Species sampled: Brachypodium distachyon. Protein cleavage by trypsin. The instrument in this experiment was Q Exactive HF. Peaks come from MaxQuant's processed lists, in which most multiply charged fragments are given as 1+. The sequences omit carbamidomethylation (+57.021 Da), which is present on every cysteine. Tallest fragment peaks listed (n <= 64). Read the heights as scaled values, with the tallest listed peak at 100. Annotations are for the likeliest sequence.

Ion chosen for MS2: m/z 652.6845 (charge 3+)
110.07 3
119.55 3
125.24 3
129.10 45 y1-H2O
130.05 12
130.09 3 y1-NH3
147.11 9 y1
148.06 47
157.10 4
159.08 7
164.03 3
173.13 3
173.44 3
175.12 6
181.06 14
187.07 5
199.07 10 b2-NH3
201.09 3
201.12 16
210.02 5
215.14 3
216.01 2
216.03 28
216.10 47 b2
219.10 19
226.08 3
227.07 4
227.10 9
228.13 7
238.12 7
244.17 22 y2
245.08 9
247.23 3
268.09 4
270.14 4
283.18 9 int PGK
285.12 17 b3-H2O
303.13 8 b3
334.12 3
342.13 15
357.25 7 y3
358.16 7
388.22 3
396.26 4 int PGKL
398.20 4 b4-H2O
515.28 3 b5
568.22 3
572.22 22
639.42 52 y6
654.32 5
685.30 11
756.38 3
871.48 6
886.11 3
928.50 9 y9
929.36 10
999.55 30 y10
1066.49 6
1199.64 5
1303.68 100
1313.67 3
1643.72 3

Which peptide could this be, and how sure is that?
SQSLVQNSIASSDPGKLPK, 0.99

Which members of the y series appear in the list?
y1, y2, y3, y6, y9 and y10.

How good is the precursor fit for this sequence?
We calculate m/z 652.6847, so the error is -0.4 ppm.

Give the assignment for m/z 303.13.
m/z 303.13: b3, the first 3 residues (SQS), charge 1+.